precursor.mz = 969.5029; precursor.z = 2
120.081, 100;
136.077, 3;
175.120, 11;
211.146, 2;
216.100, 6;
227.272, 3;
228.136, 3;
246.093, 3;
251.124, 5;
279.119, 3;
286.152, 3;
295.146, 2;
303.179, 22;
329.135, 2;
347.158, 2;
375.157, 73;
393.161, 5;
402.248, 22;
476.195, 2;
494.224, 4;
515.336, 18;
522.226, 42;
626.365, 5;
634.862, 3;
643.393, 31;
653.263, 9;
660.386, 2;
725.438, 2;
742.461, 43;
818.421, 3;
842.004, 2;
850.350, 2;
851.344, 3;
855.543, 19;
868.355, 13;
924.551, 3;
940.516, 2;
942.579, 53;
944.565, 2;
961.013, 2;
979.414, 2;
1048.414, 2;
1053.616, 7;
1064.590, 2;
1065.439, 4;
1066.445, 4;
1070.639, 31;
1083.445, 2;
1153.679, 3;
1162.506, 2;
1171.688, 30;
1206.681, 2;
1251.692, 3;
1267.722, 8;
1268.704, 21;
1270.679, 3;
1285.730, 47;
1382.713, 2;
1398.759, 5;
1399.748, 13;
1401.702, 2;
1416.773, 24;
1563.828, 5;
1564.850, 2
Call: no confident match

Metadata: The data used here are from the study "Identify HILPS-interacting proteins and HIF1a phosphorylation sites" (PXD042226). Species of origin: Homo sapiens. Experimental condition: material: RNA pull-down eluate; treatment: bait: biotinylated sense HILPS RNA. Cleaved with trypsin. Instrument and fragmentation method: Q Exactive, HCD.